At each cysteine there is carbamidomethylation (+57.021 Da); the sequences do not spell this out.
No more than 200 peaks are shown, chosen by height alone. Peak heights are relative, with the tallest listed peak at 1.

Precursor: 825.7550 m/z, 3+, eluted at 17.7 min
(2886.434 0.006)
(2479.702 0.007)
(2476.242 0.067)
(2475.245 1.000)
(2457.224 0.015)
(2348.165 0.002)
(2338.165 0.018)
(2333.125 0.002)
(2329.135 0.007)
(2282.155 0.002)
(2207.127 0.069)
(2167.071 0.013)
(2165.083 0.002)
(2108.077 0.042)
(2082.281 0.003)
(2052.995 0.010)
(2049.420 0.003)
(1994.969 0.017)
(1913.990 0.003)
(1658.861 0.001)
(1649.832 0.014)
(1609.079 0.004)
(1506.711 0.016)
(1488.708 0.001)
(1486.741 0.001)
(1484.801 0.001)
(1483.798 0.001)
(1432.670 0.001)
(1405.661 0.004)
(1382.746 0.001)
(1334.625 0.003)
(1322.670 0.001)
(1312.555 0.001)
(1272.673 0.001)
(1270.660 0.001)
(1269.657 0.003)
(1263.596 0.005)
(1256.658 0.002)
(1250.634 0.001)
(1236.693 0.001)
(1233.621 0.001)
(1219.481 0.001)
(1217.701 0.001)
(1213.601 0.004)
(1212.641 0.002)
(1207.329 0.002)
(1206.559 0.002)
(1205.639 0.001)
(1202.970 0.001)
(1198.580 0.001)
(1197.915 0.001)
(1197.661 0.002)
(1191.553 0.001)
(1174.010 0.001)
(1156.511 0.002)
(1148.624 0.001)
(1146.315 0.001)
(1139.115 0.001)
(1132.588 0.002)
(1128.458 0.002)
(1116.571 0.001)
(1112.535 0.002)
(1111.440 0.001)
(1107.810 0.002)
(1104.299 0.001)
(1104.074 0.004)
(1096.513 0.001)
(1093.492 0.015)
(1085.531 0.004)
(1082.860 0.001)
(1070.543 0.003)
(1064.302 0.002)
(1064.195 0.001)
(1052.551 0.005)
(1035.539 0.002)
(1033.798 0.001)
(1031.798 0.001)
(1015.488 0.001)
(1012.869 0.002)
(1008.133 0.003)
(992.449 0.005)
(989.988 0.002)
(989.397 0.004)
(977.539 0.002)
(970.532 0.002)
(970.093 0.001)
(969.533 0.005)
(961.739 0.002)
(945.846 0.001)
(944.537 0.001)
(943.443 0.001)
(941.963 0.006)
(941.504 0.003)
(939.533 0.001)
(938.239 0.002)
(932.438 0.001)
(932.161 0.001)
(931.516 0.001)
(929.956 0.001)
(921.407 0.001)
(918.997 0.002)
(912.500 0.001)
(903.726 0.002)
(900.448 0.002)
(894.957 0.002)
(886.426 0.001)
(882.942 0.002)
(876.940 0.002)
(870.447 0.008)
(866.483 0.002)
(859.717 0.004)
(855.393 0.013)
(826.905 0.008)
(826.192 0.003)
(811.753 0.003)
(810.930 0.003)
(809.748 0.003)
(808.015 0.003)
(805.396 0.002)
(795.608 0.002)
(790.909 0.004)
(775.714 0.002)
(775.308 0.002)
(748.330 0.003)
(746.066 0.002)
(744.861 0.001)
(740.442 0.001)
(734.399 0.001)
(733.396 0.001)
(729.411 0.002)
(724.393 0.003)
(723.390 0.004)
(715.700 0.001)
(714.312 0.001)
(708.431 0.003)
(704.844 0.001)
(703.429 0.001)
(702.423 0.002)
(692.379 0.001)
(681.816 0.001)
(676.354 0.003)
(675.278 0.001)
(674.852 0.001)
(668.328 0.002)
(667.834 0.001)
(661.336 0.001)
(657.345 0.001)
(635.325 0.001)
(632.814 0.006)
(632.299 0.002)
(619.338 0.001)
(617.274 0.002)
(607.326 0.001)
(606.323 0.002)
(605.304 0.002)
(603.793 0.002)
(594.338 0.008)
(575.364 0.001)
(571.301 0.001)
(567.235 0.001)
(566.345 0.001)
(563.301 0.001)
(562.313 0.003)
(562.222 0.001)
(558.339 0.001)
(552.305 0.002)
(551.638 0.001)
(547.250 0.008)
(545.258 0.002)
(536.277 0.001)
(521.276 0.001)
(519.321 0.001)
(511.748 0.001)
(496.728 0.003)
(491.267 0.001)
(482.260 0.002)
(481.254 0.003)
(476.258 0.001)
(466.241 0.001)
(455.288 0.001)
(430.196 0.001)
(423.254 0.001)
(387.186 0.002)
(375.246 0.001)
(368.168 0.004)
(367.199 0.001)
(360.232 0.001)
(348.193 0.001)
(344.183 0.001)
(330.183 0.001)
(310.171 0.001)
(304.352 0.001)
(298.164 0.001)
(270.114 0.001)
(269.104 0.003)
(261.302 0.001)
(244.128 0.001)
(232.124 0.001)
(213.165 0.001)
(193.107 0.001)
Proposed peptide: HMVLLEFVTAAGITHGMDELYK
Certainty: strong
Modified residues: none
Calculated monoisotopic mass: 2474.2338 Da
Explained intensity: 19%
Bond coverage: 19 of 21
Protein match: Green fluorescent protein (GFP, P42212)
Species: Aequorea victoria
Measured neutral mass: 2474.243 Da
Cleavage: one end was not made by the enzyme
Peaks accounted for:
mz,ion
232.124,b4-H2O²⁺
269.104,b2
310.171,y2
368.168,b3
423.254,y3
476.258,b8-H2O²⁺
481.254,b4
482.260,b4 13C
496.728,y8²⁺
547.250,y9²⁺
552.305,y4
566.345,a5
571.301,b10²⁺
594.338,b5
603.793,y10²⁺
632.299,y11²⁺
635.325,b12²⁺
723.390,b6
724.393,b6 13C
733.396,b14-H2O²⁺
744.861,y14-H2O²⁺
810.930,b15²⁺
855.393,y7
870.447,b7
876.940,y16²⁺
932.438,y17-H2O²⁺
969.533,b8
970.532,b8 13C
992.449,y8
1052.551,b9-H2O
1070.543,b9
1093.492,y9
1104.074,y20²⁺
1206.559,y10
1212.641,b11
1263.596,y11
1269.657,b12
1270.660,b12 13C
1334.625,y12
1382.746,b13
1405.661,y13
1483.798,b14
1484.801,b14 13C
1488.708,y14-H2O
1506.711,y14
1994.969,y18
2052.995,b19
2108.077,y19
2207.127,y20
2329.135,b21
2338.165,y21

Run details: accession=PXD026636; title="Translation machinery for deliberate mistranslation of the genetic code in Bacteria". The biological material was derived from Escherichia coli. Experimental condition: material: affinity-purified GFP-mCherry reporter protein; extract: trypsin and chymotrypsin digest. Digestion was done with trypsin. Instrument used: timsTOF Pro.